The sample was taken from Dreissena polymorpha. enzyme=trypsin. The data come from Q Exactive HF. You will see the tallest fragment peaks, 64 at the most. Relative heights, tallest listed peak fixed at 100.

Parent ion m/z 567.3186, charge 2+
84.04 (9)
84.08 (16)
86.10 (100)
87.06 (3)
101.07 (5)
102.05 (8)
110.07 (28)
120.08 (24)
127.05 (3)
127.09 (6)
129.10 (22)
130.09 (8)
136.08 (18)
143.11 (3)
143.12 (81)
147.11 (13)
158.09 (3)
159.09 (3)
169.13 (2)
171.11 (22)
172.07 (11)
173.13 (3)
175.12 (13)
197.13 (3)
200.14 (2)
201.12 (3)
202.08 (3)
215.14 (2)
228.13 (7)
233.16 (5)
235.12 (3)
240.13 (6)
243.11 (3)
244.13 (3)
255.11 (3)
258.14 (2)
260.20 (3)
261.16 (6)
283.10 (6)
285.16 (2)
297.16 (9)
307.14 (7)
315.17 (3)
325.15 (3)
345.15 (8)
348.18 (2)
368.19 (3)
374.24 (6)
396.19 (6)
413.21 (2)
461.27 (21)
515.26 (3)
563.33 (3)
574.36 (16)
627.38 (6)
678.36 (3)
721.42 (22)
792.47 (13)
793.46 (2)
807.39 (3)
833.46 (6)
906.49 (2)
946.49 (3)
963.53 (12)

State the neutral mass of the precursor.
1132.623 Da, where the mass equals 2 times (m/z − 1.00728).

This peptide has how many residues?
11 residues long.

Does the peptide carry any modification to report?
Modifications to report: none.

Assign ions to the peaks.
[(147.11, "y1 +K"), (260.20, "y2 +I"), (374.24, "y3 +N"), (461.27, "y4 +S"), (574.36, "y5 +L"), (721.42, "y6 +F"), (792.47, "y7 +A"), (906.49, "y8 +N"), (963.53, "y9 +G"), (171.11, "b2 +GL"), (228.13, "b3 +G"), (413.21, "b5 +NA"), (129.10, "y1-H2O"), (130.09, "y1-NH3"), (946.49, "y9-NH3"), (325.15, "b4-NH3"), (396.19, "b5-NH3"), (143.12, "a2"), (200.14, "a3"), (172.07, "int. GN"), (173.13, "int. LS-CO"), (201.12, "int. LS"), (202.08, "int. SN"), (233.16, "int. FL-CO"), (243.11, "int. GNA"), (261.16, "int. FL"), (285.16, "int. LGN"), (297.16, "int. LSN-H2O"), (315.17, "int. LSN"), (84.08, "K-NH3 immonium"), (86.10, "L/I immonium"), (87.06, "N immonium"), (120.08, "F immonium")]

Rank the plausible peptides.
GLGNAFLSNIK
Match confidence: 99%

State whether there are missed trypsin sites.
Missed sites: 0.